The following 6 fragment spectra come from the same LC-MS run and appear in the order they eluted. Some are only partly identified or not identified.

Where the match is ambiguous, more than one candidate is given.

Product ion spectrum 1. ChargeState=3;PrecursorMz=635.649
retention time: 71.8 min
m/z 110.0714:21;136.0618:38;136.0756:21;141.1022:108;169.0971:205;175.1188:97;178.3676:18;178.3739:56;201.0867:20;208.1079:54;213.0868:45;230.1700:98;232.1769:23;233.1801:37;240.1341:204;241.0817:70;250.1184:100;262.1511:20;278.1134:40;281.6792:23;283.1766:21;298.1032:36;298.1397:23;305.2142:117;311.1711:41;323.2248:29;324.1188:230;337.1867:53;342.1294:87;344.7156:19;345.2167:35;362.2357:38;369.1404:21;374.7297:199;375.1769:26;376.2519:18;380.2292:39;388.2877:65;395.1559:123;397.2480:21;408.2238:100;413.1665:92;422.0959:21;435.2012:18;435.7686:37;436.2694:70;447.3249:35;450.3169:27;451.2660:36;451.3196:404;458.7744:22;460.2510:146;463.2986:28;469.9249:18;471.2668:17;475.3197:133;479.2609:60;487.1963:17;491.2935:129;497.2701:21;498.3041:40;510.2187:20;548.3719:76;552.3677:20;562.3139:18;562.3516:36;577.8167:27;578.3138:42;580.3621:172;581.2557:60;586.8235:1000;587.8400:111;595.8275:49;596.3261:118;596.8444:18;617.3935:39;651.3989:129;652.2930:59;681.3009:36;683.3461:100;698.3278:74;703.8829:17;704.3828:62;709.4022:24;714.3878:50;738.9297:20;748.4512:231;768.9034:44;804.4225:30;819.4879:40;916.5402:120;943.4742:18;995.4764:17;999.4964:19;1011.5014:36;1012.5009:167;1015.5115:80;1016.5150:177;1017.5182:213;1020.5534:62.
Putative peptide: [Acetyl]-S[Phospho]ETAPAAPAAPAPAEK[TMTpro], 75% / [Acetyl]-SET[Phospho]APAAPAAPAPAEK[TMTpro], 25%
Positional isomers that this scan does not fully resolve.
Species: Mus musculus | Measured neutral mass: 1903.925 Da
Interpreted peaks for the first candidate: y1+ +K[TMTpro] (451.32), y2+ +E (580.36), y3+ +A (651.40), y4+ +P (748.45), y4++ (374.73), y5+ +A (819.49), y6+ +P (916.54), y6++ (458.77), y2-H2O+ (562.35), y2-H2O++ (281.68), b2-H3PO4+ (241.08), b3-H3PO4+ (342.13), b3-H2O+ (422.10), b4-H3PO4+ (413.17), b5-H3PO4+ (510.22), b6-H3PO4+ (581.26), b7-H3PO4+ (652.29), internal APA (240.13), internal PAE (298.14), internal APAA (311.17), internal PAAP (337.19), internal PAAPA (408.22), internal PAAPAA (479.26), cleaved tag (305.21)

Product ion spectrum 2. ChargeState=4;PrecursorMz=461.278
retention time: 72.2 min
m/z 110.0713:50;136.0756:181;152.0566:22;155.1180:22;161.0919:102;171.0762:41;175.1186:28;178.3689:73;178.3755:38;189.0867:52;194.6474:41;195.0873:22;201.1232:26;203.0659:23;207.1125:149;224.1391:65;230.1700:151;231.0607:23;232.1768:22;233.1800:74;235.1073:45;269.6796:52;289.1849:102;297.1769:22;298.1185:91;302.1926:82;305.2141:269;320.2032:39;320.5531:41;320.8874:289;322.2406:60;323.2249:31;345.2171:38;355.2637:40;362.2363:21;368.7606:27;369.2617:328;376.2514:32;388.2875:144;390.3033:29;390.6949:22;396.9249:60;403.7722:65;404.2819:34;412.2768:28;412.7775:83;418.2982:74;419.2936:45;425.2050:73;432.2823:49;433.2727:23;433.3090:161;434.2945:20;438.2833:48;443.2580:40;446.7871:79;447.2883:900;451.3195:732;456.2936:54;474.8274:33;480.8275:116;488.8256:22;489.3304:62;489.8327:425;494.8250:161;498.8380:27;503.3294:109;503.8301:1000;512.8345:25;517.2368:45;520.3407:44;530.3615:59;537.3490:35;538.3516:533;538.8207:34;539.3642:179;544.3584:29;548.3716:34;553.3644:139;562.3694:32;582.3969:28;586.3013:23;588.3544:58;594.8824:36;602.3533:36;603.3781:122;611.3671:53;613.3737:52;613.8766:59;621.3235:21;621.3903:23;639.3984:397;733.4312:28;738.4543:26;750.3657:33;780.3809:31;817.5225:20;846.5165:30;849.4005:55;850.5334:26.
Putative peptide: [TMTpro]-K[TMTpro]SS[Phospho]LVTSK[TMTpro], 55% / [TMTpro]-K[TMTpro]S[Phospho]SLVTSK[TMTpro], 45%
Positional isomers that this scan does not fully resolve.
Species: Mus musculus | Measured neutral mass: 1841.083 Da
Interpreted peaks for the first candidate: y1+ +K[TMTpro] (451.32), y2+ +S (538.35), y2++ (269.68), y3+ +T (639.40), y3++ (320.20), b1++ +[TMTpro]-K[TMTpro] (369.26), b2++ +S (412.78), b5++ +S[Phospho]LV (602.35), y1-H2O+ (433.31), y1-NH3+ (434.29), y2-H2O+ (520.34), y3-H2O+ (621.39), b2-H2O++ (403.77), b3-H3PO4++ (447.29), b4-H3PO4++ (503.83), b5-H3PO4++ (553.36), internal TS-CO (161.09), internal TS-H2O (171.08), internal TS (189.09), internal VT (201.12), cleaved tag (305.21)

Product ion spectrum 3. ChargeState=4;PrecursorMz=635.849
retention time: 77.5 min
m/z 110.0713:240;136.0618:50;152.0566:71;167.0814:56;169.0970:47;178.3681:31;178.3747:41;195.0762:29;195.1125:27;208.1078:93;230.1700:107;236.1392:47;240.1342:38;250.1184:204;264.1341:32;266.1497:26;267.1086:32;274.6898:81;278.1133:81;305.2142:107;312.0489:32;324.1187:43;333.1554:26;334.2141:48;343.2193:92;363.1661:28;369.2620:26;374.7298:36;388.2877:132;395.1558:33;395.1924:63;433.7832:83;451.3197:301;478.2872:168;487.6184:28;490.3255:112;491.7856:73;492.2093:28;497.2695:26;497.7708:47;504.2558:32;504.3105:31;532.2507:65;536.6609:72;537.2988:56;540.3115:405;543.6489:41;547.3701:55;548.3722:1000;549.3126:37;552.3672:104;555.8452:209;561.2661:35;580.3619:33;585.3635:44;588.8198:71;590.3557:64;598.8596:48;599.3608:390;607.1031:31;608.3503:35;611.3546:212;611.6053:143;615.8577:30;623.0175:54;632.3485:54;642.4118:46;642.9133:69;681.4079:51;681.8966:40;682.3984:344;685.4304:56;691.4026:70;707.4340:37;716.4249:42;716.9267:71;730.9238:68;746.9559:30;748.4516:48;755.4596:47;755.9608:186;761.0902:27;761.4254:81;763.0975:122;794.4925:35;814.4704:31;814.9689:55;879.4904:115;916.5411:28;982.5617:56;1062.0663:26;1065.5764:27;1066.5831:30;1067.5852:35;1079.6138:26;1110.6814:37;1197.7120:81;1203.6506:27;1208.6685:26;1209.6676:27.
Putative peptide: [TMTpro]-K[TMTpro]ELMSPS[Phospho]PPAEHPK[TMTpro], 85% / [TMTpro]-K[TMTpro]ELMS[Phospho]PSPPAEHPK[TMTpro], 15%
Positional isomers that this scan does not fully resolve.
Species: Mus musculus | Measured neutral mass: 2539.367 Da
Interpreted peaks for the first candidate: y1+ +K[TMTpro] (451.32), y2+ +P (548.37), y2++ (274.69), y3+ +H (685.43), y3++ (343.22), y4+ +E (814.47), y6+ +PA (982.56), y6++ (491.79), y7+ +P (1079.61), y7++ (540.31), b1++ +[TMTpro]-K[TMTpro] (369.26), b2++ +E (433.78), b3++ +L (490.33), b4+ +M (1110.68), b4++ (555.85), b5+ +S (1197.71), b5++ (599.36), b5-H2O++ (590.36), b7-H3PO4++ (682.40), b8-H3PO4++ (730.92), b10-H3PO4++ (814.97), b11-H3PO4++ (879.49), prec-H3PO4++++ (611.35), internal PA (169.10), internal PP (195.11), internal PPA (266.15), internal EH (267.11), internal PPAE (395.19), internal PPAEH (532.25), H immonium (110.07), cleaved tag (305.21), prec-H3PO4++++ isotope (611.61)

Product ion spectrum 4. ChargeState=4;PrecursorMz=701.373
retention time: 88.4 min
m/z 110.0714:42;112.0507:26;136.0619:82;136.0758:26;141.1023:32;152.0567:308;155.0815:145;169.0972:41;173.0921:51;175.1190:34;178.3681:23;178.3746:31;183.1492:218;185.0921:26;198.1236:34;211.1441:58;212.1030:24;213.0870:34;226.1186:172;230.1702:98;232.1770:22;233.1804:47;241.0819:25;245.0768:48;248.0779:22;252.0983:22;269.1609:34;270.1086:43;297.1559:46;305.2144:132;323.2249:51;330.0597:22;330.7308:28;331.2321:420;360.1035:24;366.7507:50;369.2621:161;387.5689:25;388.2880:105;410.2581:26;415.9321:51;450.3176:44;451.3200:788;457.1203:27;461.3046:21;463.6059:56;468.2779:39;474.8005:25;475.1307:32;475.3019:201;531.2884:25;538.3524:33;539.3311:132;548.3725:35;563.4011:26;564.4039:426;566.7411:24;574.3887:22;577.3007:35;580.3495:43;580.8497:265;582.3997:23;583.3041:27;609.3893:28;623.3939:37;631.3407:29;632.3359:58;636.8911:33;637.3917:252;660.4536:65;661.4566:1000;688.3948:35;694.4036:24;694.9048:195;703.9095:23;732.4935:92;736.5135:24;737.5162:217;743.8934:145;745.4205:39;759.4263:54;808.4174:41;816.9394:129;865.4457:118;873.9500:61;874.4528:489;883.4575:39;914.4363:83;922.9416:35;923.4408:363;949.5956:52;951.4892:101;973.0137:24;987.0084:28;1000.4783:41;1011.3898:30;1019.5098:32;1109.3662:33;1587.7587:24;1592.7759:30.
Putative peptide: [TMTpro]-K[TMTpro]PDQT[Phospho]LDEDDPGAAPLK[TMTpro], 99%
Species: Mus musculus | Measured neutral mass: 2801.463 Da
Interpreted peaks: y1+ +K[TMTpro] (451.32), y2+ +L (564.40), y3+ +P (661.46), y3++ (331.23), y4+ +A (732.49), y4++ (366.75), b1+ +[TMTpro]-K[TMTpro] (737.52), b1++ (369.26), b3+ +PD (949.60), b3++ (475.30), b4++ +Q (539.33), b7++ +T[Phospho]LD (743.89), b8++ +E (808.42), b10++ +DD (923.44), b12++ +PG (1000.48), b5-H3PO4++ (580.85), b6-H3PO4++ (637.39), b7-H3PO4++ (694.90), b8-H3PO4++ (759.43), b9-H3PO4++ (816.94), b10-H3PO4++ (874.45), b10-H2O++ (914.44), b12-H3PO4++ (951.49), b13-H3PO4++ (987.01), internal AP-CO (141.10), internal PG (155.08), internal AP (169.10), internal PL-CO (183.15), internal PD-CO (185.09), internal PL (211.14), internal PD (213.09), internal PGA (226.12), internal DE (245.08), internal DPG (270.11), internal PGAA (297.16), internal DED (360.10), internal DEDD (475.13), cleaved tag (305.21)

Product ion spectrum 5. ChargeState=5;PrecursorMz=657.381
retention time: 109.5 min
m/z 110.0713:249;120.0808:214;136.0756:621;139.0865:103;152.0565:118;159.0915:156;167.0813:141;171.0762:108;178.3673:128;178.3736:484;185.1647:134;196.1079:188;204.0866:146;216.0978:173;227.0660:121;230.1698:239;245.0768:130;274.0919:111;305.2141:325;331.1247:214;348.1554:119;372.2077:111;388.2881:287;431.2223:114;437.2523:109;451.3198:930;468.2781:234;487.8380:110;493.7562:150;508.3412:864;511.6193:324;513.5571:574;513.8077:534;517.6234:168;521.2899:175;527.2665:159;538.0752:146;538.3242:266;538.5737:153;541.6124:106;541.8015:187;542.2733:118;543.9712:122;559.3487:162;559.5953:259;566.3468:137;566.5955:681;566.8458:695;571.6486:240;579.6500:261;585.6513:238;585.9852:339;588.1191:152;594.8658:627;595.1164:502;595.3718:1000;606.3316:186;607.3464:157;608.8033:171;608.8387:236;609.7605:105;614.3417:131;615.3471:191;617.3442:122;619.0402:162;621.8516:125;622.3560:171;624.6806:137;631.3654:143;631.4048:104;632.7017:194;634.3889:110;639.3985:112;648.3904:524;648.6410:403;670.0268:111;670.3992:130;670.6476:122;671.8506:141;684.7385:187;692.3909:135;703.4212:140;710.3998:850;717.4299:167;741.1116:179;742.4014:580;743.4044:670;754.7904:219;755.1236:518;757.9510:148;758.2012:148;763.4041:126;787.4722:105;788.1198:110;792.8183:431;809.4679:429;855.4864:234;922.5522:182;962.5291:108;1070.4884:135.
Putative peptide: [TMTpro]-TDS[Phospho]RDK[TMTpro]PLK[TMTpro]DVIIVDSGK[TMTpro], 75% / [TMTpro]-T[Phospho]DSRDK[TMTpro]PLK[TMTpro]DVIIVDSGK[TMTpro], 25%
Positional isomers that this scan does not fully resolve.
Species: Mus musculus | Measured neutral mass: 3281.869 Da
Interpreted peaks for the first candidate: y1+ +K[TMTpro] (451.32), y2+ +G (508.34), y3+ +S (595.37), y4+ +D (710.40), y5+ +V (809.47), y6+ +I (922.55), b2+ +[TMTpro]-TD (521.29), y4-H2O+ (692.39), b5-H3PO4++ (431.22), cleaved tag (305.21)

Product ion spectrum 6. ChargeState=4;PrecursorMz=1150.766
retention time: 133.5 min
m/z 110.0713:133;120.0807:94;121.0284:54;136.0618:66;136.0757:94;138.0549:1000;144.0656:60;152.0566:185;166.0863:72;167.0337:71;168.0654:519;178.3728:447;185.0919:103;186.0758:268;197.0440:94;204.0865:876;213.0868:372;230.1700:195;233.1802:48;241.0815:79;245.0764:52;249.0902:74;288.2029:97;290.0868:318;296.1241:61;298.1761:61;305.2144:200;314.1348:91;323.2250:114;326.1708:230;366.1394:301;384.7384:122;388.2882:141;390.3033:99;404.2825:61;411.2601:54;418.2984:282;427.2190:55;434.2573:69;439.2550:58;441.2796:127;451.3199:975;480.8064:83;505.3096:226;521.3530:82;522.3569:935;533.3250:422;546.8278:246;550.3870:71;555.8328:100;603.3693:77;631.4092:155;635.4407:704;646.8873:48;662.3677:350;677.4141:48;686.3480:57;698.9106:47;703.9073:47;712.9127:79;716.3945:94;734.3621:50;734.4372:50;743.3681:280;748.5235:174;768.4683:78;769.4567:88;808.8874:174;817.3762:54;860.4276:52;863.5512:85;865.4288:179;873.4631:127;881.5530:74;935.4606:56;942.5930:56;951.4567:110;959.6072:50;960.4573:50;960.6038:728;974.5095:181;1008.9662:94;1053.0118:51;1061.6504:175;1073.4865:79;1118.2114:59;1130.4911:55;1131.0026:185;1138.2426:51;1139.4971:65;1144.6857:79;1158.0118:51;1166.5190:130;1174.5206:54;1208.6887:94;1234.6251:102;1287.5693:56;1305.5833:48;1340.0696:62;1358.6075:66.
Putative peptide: [TMTpro]-IDEPNTPYHNMIGDDEDAYS[Phospho]DSEGNEVM[Oxidation]TPDILAK[TMTpro], 40% / [TMTpro]-IDEPNTPYHNMIGDDEDAYSDS[Phospho]EGNEVM[Oxidation]TPDILAK[TMTpro], 35% / [TMTpro]-IDEPNTPYHNMIGDDEDAY[Phospho]SDSEGNEVM[Oxidation]TPDILAK[TMTpro], 20%
Positional isomers that this scan does not fully resolve.
Measured neutral mass: 4599.035 Da
Interpreted peaks for the first candidate: y1+ +K[TMTpro] (451.32), y2+ +A (522.36), y3+ +L (635.44), y4+ +I (748.52), y5+ +D (863.55), y6+ +P (960.60), y6++ (480.81), y7+ +T (1061.65), y8+ +M[Oxidation] (1208.69), b1+ +[TMTpro]-I (418.30), b2+ +D (533.33), b3+ +E (662.37), b5+ +PN (873.46), b6+ +T (974.51), b8+ +PY (1234.63), b9++ +H (686.35), b10++ +N (743.37), b11++ +M (808.89), b12++ +I (865.43), b14++ +GD (951.46), b15++ +D (1008.97), b16++ +E (1073.49), b17++ +D (1131.00), b18++ +A (1166.52), y6-H2O+ (942.59), y8-CH4SO+ (1144.69), y22-H3PO4++ (1358.61), b10-H2O++ (734.36), b18-NH3++ (1158.01), b21-H3PO4++ (1340.07), a1+ (390.30), internal PD-CO (185.09), internal PD (213.09), internal DE (245.08), internal M[Oxidation]T (249.09), internal TPD-H2O (296.12), internal TPD (314.13), internal PDI (326.17), internal TPDI (427.22), internal PDIL (439.26), H immonium (110.07), Y immonium (136.08), cleaved tag (305.21)

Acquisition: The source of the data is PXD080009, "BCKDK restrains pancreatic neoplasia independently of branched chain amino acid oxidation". This sample is of Mus musculus origin. Pancreas ground under liquid nitrogen, lysed with SDC, S-trap tryptic digestion, TMTpro 16-plex labelling, Fe-NTA phosphopeptide enrichment, nanoLC Orbitrap Fusion Lumos with FAIMS, DDA hrMS2. Conditions of this sample: material: pancreas tissue; extract: phosphopeptide enrichment (Fe-NTA). Cleavage enzyme: trypsin. Instrument used: Orbitrap Fusion Lumos. Fragmentation used: HCD.